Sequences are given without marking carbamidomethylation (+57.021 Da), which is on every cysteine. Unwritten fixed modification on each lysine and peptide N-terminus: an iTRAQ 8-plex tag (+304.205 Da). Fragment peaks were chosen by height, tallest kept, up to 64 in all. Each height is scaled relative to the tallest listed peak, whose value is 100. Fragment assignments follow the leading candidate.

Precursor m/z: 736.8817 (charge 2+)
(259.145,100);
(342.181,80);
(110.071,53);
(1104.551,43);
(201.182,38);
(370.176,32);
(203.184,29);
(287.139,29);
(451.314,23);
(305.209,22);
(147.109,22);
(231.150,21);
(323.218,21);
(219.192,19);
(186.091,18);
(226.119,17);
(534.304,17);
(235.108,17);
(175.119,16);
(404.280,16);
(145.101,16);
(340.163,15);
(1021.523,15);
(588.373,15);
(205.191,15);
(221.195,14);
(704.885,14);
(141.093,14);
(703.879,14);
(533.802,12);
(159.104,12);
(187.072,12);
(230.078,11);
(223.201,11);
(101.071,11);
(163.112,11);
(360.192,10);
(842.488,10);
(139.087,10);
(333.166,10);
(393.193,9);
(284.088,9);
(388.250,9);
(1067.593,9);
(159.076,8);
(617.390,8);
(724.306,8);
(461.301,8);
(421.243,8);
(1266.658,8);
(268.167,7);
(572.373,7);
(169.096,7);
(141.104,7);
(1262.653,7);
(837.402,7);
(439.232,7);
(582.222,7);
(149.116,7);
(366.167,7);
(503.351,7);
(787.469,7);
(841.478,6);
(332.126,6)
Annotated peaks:
175.12 y1+ +R
393.19 y3+ +MS
724.31 y6+ +MAE
837.40 y7+ +L
1021.52 y9+ +AL
572.37 b3-CH4SO+
704.89 parent-CH4SO++
Peptide: M(ox)ALLMAEMSR (highly likely, 90%)
Calculated mass: 1471.7504 Da
Precursor mass error: -1.0 ppm
Matched intensity: 7%
Backbone bonds with an ion: 5 of 9

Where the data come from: Sample source (organism): Capra hircus. Conditions of this sample: strain: Anhui white goat; material: ovary; itraq mix: prepubertal and pubertal ovaries. The proteins had been digested by trypsin. MS instrument: Q Exactive HF.